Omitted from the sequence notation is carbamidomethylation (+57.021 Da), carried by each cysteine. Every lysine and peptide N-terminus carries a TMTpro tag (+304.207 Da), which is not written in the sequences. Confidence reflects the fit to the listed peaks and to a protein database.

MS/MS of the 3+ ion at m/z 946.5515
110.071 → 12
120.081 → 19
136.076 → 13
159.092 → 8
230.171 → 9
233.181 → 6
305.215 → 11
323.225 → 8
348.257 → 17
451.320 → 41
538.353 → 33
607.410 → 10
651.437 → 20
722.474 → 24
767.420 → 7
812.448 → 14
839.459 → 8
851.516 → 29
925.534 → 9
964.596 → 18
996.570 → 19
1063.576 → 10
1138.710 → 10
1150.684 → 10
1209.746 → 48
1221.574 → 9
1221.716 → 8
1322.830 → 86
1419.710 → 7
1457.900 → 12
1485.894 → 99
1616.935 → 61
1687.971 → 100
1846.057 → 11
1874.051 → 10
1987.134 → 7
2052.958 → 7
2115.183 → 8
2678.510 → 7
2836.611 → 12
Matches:
1) KGAVSSALYMAWLEALSK (prob. 0.99)
Molecular formula: C112[13C]21H216N24[15N]6O34S
Calculated mass: 2836.6343 Da
Matched intensity: 77%
Residues whose order the peaks leave open: K1-S6
Ions assigned: 136.076 is Y immonium, 159.092 is W immonium, 305.215 is intact tag, 451.320 is y1, 538.353 is y2, 651.437 is y3, 722.474 is y4, 851.516 is y5, 964.596 is y6, 1138.710 is b6, 1150.684 is y7, 1209.746 is b7, 1221.716 is y8, 1322.830 is b8, 1457.900 is a9, 1485.894 is b9, 1616.935 is b10, 1687.971 is b11, 1846.057 is a12, 1874.051 is b12, 1987.134 is b13

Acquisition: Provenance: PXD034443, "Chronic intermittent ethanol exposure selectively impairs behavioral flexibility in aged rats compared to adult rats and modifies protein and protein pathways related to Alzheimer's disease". Taxonomy: Rattus norvegicus. Sample details: material: hippocampus; time: aged (70 weeks old at start); tmt mix: ethanol gavage and water gavage rats; fraction: 4. Protease used: trypsin. Instrument = Q Exactive HF.